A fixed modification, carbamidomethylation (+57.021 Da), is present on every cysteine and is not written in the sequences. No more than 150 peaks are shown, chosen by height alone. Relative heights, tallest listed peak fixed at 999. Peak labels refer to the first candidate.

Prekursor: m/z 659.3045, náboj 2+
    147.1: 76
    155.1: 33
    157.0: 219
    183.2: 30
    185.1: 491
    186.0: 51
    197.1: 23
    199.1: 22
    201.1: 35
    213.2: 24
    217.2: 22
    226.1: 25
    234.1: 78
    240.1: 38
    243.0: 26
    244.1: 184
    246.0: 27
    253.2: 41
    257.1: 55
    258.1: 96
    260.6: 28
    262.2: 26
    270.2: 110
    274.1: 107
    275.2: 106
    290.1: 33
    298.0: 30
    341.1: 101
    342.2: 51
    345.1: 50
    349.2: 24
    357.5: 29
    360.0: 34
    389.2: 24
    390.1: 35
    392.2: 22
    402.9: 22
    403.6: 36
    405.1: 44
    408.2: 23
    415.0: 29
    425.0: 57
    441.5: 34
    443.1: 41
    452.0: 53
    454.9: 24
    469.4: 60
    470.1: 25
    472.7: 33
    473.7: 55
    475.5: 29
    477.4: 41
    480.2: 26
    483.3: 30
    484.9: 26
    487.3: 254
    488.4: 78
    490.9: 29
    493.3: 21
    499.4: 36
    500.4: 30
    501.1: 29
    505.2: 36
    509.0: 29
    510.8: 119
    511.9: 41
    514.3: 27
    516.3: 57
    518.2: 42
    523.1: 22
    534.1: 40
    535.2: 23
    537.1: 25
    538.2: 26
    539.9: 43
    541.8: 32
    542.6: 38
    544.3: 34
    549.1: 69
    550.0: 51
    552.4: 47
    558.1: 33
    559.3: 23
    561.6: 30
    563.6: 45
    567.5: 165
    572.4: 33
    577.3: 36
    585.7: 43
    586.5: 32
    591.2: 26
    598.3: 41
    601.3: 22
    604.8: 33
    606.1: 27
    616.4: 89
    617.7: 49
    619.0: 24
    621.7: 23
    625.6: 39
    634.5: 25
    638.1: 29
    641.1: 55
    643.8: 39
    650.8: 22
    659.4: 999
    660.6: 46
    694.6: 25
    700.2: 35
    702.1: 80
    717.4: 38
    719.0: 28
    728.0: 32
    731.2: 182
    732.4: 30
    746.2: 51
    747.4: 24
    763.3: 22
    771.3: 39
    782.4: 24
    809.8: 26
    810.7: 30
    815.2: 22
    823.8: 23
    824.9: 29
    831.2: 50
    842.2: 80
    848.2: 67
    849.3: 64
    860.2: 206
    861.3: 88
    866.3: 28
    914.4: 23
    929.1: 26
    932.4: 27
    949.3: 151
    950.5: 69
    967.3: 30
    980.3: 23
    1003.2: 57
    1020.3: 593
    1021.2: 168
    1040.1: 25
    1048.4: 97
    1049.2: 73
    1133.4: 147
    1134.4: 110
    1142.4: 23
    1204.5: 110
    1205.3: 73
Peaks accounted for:
- y(1), 147.1
- y(3), 390.1
- y(4), 487.3
- y(5), 616.4
- y(6), 731.2
- y(7), 860.2
- y(8), 1020.3
- y(8)²⁺, 510.8
- y(9), 1133.4
- y(9)²⁺, 567.5
- y(10), 1204.5
- b(2), 185.1
- b(6), 702.1
- b(7), 831.2
- y(2)-H2O, 257.1
- y(2)-NH3, 258.1
- y(7)-H2O, 842.2
- y(8)-NH3, 1003.2
- a(2), 157.0
- a(3), 270.2
- y(4) iso1, 488.4
- y(7) iso1, 861.3
- y(8) iso1, 1021.2
- y(9) iso1, 1134.4
- y(10) iso1, 1205.3
Plausible peptides:
#1 IAICEDEPDQK (0.99)
Mods: only the fixed ones
Theoretical neutral mass: 1316.5918 Da
Intensity explained: 39%
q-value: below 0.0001
Protein: Stage 0 sporulation protein A homolog (HMPREF0389_01092, D6GQW6)
Residues: 7-17
Organism: Filifactor alocis
Neutral mass: 1316.594 Da
Order not shown by the fragments: D9-Q10

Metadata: Source organism: Filifactor alocis. Recorded for this sample: material: cells; medium: fastidious anaerobe agar; time: 3 days; extract: tryptic digest (PreOmics iST). The digesting enzyme was trypsin. MS instrument: Orbitrap Fusion | fragmentation: HCD. Low-resolution MS/MS; allow 0.5 m/z on fragment masses.